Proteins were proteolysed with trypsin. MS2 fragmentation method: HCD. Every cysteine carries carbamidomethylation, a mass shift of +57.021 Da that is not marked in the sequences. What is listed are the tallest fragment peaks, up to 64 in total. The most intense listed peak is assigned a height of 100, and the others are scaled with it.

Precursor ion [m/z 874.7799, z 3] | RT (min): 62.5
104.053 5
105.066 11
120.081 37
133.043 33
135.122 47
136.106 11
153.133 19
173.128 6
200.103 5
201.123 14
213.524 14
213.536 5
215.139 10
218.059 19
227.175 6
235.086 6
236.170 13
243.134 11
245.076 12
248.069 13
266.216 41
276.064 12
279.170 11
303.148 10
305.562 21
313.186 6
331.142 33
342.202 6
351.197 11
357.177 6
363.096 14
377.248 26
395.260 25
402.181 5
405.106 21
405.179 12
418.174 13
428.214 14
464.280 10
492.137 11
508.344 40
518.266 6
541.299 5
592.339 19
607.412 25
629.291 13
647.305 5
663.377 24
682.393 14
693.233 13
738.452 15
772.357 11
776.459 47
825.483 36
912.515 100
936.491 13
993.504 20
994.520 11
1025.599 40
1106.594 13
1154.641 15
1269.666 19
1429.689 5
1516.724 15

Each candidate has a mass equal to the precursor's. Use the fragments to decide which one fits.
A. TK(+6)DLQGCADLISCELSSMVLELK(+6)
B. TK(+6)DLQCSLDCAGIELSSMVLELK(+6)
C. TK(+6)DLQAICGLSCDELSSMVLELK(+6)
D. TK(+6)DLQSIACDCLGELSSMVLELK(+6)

Best fit: C

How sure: confident, 99%
Assignments: 912.515 y8, 776.459 b7, 135.122 y1-H2O, 266.216 y2, 508.344 y4, 1025.599 y9, 825.483 y7, 331.142 int(ICG), 133.043 imm. C(cam), 377.248 y3-H2O, 395.260 y3, 607.412 y5, 663.377 b6, 405.106 int(CDE), 993.504 b9, 153.133 y1, 592.339 b5, 1269.666 y11, 218.059 int(CG), 738.452 y6, 1154.641 y10, 1516.724 y13, 201.123 int(LS), 363.096 int(SCD), 428.214 int(DLQA), 418.174 int(CGLS), 1106.594 b10, 236.170 b2, 936.491 b8, 248.069 int(SC), 245.076 int(DE), 405.179 int(SSMV), 276.064 int(CD), 136.106 y1-NH3, 243.134 int(EL), 351.197 b3, 492.137 int(SCDE), 464.280 b4, 215.139 int(EL-CO), 357.177 int(DLQ), 342.202 int(VLE), 313.186 int(LQA), 173.128 int(LS-CO), 402.181 int(AICG), 104.053 imm. M, 1429.689 y12, 200.103 int(QA)